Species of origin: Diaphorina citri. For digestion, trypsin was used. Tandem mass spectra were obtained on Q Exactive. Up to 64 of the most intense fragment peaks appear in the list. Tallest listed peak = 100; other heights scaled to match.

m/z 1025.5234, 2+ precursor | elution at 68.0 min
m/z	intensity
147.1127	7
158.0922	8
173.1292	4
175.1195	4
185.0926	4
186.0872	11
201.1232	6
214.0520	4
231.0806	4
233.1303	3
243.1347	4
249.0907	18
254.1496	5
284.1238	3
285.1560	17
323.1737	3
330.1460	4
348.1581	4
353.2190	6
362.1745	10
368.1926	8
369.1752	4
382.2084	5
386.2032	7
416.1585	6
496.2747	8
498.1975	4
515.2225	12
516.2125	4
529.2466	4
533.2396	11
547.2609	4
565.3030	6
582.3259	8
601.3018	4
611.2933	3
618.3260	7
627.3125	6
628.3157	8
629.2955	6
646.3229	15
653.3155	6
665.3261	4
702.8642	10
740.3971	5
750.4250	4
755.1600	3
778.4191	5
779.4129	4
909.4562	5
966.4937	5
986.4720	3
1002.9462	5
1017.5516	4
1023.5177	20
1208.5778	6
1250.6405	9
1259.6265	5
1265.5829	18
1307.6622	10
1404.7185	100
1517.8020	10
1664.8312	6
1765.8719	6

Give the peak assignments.
147.1127	y1
496.2747	y4
627.3125	y5
740.3971	y6
966.4937	y8
1023.5177	y9
1250.6405	y12
1307.6622	y13
1404.7185	y14
702.8642	y14++
1517.8020	y15
1664.8312	y16
1765.8719	y17
186.0872	b2
285.1560	b3
386.2032	b4
533.2396	b5
646.3229	b6
368.1926	b4-H2O
369.1752	b4-NH3
515.2225	b5-H2O
516.2125	b5-NH3
582.3259	b6-CH4SO
628.3157	b6-H2O
629.2955	b6-NH3
158.0922	a2
618.3260	a6
173.1292	VT-CO internal
201.1232	VT internal
231.0806	TM(+15.99)-H2O internal
243.1347	EL internal
249.0907	TM(+15.99) internal
284.1238	GPE internal
330.1460	VTM(+15.99)-H2O internal
348.1581	VTM(+15.99) internal
362.1745	TM(+15.99)L internal
382.2084	PGGGI internal

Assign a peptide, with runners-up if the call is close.
NAVTM(+15.99)LPGGGIGPELMSYVK (0.99)

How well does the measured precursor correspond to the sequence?
Theoretical m/z 1025.5210; mass error +2.3 ppm.

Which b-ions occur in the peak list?
b2, b3, b4, b5 and b6.

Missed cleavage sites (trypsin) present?
No, none.